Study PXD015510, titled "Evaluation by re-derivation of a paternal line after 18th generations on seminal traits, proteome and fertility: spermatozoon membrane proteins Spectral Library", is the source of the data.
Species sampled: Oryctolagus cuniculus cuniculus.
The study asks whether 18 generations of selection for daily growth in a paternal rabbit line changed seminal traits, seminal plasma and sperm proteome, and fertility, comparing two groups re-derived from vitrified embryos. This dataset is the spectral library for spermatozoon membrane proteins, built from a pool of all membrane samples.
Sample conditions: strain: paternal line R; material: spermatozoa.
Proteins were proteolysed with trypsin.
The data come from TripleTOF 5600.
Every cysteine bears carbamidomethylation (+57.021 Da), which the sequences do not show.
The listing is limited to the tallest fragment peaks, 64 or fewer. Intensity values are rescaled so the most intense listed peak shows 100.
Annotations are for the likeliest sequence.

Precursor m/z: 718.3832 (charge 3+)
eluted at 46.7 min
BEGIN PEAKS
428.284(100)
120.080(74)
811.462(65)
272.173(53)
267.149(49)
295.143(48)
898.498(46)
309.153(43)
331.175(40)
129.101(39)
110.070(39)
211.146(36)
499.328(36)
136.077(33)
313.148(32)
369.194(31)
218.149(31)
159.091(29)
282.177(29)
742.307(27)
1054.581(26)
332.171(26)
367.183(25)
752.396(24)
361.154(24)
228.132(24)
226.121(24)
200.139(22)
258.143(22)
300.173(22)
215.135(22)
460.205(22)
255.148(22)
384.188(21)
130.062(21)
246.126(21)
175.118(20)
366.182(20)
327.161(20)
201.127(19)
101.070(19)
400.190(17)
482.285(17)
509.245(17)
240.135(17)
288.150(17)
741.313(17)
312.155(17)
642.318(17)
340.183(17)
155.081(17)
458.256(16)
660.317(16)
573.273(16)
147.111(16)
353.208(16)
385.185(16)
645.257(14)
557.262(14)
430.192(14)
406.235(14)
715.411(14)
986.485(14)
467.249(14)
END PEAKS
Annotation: y1 +K at 147.111, y2 +A at 218.149, y4 +PL at 428.284, y5 +A at 499.328, y8 +PSQ at 811.462, y8^2 at 406.235, y9 +S at 898.498, y11 +GV at 1054.581, b2 +WL at 300.173, b3 +C at 460.205, b5 +LS at 660.317, b9 at 986.485, y1-18 at 129.101, y2-18 at 200.139, y2-17 at 201.127, b5-18 at 642.318, a2 at 272.173, internal-PSQ at 313.148, internal-CLS at 361.154, internal-PSQA at 384.188, immonium Q at 101.070, immonium W at 159.091
Putative peptide: WLCLSPGATIGVSPSQAPLAK (99%)
Modified residues: only the fixed ones; Molecular formula: C97H157N25O28S; Monoisotopic mass: 2152.1351 Da; Precursor mass error: -3.4 ppm; Explained intensity: 40%; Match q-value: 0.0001; Order taken from the database: W1-L2, L4-S5, P6-T9, G11-V12, P14-Q16, P18-L19